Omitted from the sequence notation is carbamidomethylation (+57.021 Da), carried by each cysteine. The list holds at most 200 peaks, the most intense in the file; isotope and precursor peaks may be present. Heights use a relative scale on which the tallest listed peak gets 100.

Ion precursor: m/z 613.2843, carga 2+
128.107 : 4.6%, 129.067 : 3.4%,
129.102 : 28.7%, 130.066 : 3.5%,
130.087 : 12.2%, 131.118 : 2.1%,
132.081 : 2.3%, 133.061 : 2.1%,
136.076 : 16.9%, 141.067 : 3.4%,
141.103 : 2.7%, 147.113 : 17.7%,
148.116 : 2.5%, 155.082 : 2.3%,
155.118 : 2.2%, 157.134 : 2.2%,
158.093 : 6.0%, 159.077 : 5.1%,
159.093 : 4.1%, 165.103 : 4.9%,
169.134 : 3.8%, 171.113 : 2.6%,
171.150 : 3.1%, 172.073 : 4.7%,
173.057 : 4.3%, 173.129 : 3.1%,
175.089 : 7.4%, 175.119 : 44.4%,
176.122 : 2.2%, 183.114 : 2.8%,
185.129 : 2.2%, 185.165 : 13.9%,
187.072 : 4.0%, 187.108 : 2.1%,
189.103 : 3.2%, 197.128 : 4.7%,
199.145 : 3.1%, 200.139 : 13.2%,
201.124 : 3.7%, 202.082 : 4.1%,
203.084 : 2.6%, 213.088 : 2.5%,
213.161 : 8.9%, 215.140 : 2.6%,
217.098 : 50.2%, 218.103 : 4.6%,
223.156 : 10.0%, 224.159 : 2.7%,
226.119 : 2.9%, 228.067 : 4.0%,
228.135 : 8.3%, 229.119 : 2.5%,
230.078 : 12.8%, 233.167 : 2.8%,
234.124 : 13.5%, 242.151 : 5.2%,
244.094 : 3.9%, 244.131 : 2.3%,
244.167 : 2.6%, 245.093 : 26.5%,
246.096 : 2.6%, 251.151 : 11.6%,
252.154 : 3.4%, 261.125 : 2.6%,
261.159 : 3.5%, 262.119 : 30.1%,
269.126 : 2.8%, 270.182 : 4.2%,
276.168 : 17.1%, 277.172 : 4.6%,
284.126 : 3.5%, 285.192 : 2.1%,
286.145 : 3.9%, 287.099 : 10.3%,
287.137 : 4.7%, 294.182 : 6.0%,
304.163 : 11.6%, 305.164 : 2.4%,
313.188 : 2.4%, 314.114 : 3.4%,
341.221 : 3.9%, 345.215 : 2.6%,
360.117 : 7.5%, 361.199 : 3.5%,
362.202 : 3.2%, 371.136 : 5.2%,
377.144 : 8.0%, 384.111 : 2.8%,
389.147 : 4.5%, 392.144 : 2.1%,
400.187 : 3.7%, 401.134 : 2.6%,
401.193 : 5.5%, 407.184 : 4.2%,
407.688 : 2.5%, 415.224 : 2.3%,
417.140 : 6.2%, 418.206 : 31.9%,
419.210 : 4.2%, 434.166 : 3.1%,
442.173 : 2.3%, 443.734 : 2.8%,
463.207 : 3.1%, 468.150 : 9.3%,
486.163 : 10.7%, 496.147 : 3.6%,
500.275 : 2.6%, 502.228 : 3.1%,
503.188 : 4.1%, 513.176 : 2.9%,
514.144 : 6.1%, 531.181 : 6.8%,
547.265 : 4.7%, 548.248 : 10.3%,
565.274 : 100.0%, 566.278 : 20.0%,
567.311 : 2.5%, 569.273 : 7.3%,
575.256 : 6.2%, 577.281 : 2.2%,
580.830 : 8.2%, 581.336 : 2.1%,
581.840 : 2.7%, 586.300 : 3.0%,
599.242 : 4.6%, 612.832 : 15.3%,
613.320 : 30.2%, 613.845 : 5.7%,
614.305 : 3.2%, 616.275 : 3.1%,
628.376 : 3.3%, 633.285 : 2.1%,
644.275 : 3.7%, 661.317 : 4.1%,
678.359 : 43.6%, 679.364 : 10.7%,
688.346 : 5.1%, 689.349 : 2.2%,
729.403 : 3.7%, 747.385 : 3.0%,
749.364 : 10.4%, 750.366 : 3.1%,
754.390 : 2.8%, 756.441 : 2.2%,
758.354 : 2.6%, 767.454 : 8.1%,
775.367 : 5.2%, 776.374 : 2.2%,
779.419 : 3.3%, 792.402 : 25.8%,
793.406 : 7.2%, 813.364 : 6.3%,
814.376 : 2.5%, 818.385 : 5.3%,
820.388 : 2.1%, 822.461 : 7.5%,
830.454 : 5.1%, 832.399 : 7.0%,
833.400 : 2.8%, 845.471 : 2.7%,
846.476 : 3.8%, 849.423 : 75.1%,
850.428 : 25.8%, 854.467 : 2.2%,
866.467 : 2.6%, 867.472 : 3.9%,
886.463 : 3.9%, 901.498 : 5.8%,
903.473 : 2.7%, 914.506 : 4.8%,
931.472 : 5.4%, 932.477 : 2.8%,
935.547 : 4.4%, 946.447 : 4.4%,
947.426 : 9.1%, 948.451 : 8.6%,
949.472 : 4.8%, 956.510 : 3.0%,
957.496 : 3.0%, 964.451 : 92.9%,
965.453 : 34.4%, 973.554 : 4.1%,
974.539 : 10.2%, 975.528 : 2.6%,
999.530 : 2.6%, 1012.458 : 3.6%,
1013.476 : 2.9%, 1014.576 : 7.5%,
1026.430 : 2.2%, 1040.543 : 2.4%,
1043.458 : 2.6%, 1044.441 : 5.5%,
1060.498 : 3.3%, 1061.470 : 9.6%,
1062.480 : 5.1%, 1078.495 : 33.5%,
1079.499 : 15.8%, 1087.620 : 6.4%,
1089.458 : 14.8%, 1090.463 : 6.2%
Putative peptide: FNDGNIFNER 99%
Molecular formula: C53H76N16O18
Explained intensity: 51%
Bonds covered: 9 of 9
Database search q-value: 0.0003
From protein: Ig-like domain-containing protein (A0A8R2LVD1)
Position in protein: 457-466
Neutral mass: 1224.554 Da
Assigned peaks: y1-NH3 158.093 | int GN 172.073 | int DG 173.057 | y1 175.119 | y1 13C 176.122 | int NI-CO 200.139 | int ND-CO 202.082 | int NI 228.135 | int ND 230.078 | int IF-CO 233.167 | a2 234.124 | int NE 244.094 | b2-NH3 245.093 | b2-NH3 13C 246.096 | int IF 261.159 | b2 262.119 | int NDG 287.099 | y2-NH3 287.137 | y2 304.163 | y2 13C 305.164 | b3-NH3 360.117 | b3 377.144 | int DGNI 400.187 | b4-NH3 417.140 | y3 418.206 | y3 13C 419.210 | b4 434.166 | b5-NH3 531.181 | y4-H2O 547.265 | y4-NH3 548.248 | y4 565.274 | y4 13C 566.278 | b6-NH3 644.275 | y5 678.359 | y5 13C 679.364 | y6 792.402 | y6 13C 793.406 | y7-NH3 832.399 | y7-NH3 13C 833.400 | y7 849.423 | y7 13C 850.428 | y8-H2O 946.447 | y8-NH3 947.426 | y8 964.451 | y8 13C 965.453 | y9-NH3 1061.470 | y9-NH3 13C 1062.480 | y9 1078.495 | y9 13C 1079.499

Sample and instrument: This one is from Bombyx mori. Conditions of this sample: material: whole animal; time: pupa, day 3 post-pupation; stage: pupa. Protein cleavage by trypsin. MS2 spectra: HCD, acquired on Orbitrap Exploris 480.